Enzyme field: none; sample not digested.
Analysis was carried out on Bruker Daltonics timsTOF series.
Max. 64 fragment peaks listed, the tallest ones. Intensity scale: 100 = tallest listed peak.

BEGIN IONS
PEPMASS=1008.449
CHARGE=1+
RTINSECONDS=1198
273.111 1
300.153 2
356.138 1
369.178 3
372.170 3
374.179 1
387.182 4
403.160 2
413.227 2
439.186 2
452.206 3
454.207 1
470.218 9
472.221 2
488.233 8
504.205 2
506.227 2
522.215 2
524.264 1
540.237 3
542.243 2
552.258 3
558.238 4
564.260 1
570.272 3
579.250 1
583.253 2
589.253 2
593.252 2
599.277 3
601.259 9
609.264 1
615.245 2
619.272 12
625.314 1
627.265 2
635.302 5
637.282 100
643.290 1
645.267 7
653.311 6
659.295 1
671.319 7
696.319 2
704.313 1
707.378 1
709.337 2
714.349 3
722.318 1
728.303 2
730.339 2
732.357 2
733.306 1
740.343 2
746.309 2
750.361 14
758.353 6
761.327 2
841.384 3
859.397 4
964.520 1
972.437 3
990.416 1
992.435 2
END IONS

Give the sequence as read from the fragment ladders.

The precursor, m/z 1008.449 with charge state 1+, has neutral mass 1007.442 Da.

y ions, from the C-terminus, starting at water plus a proton (19.018):
y? 439.186: +420.168 = a gap, left open
y? 540.237: +101.051 = T
y? 637.282: +97.045 = P
y? 750.361: +113.079 = L/I
What is left from the last y ion to MH+: 258.09 = maybe E + E

We read the b series from the N-terminus, starting from a proton (1.007):
b? 372.170: +371.163 = a gap, left open
b? 570.272: +198.102 = tentatively P + T, order unknown
b? 671.319: +101.047 = T
b? 758.353: +87.034 = S
b? 859.397: +101.044 = T
Between the last b ion and the whole peptide (MH+ - H2O): 131.04 = M

Result: [gap 258.09]LPTTSTM, incomplete where a mass is shown. L is written for L/I.

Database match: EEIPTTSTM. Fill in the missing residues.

- EE: calculated 258.085, observed 258.09
The whole peptide comes to 1007.448 Da, against 1007.442 measured.

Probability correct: 99%
Peaks accounted for:
300.15,internal PTT
372.17,b3
387.18,internal PTTS
439.19,y4
488.23,internal PTTST
522.22,y5-18
540.24,y5
552.26,b5-18
570.27,b5
619.27,y6-18
637.28,y6
653.31,b6-18
671.32,b6
732.36,y7-18
740.34,b7-18
750.36,y7
758.35,b7
841.38,b8-18
859.40,b8
990.42,precursor-18